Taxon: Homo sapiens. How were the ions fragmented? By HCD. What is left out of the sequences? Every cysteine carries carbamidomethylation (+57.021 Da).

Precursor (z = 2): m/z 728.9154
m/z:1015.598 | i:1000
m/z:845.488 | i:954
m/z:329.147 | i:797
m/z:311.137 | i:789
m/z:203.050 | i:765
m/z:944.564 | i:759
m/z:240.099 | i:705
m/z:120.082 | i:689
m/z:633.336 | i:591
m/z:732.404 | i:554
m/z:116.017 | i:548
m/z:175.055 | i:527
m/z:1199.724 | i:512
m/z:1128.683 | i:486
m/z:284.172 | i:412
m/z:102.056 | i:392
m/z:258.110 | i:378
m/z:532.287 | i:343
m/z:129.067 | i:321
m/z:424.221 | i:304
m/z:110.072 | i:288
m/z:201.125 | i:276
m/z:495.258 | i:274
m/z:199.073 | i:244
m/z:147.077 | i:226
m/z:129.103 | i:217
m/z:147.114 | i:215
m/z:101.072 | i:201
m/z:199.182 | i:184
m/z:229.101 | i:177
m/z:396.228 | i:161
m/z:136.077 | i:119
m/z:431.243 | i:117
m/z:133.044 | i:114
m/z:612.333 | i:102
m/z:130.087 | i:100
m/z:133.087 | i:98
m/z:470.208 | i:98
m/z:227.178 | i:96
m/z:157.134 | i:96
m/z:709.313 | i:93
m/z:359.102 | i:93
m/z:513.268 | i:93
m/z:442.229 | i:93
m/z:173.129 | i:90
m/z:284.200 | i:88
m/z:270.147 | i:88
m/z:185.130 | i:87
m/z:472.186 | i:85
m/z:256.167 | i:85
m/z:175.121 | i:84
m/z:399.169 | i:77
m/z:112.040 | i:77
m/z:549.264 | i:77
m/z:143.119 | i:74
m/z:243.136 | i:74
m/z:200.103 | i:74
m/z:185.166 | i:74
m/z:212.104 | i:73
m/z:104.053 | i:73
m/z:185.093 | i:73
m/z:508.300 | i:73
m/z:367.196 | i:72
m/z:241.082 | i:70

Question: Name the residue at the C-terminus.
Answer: Lysine (K)

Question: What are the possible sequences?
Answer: EQALAVLVTTFHK
Posterior probability: 0.99

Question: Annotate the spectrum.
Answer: 101.072 = immonium Q | 102.056 = a1 | 110.072 = immonium H | 120.082 = immonium F | 129.103 = y1-H2O | 130.087 = y1-NH3 | 147.114 = y1 | 157.134 = internal-AL-CO | 173.129 = internal-VT-CO | 185.130 = internal-AL | 200.103 = internal-QA | 201.125 = internal-VT | 240.099 = b2-H2O | 241.082 = b2-NH3 | 256.167 = internal-ALA | 258.110 = b2 | 284.172 = y2 | 284.200 = internal-LAV | 311.137 = b3-H2O | 329.147 = b3 | 424.221 = b4-H2O | 431.243 = y3 | 442.229 = b4 | 495.258 = b5-H2O | 508.300 = y9++ | 513.268 = b5 | 532.287 = y4 | 612.333 = b6 | 633.336 = y5 | 732.404 = y6 | 845.488 = y7 | 944.564 = y8 | 1015.598 = y9 | 1128.683 = y10 | 1199.724 = y11

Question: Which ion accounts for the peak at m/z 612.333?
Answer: m/z 612.333 is b6: the first 6 residues (EQALAV), charge 1+.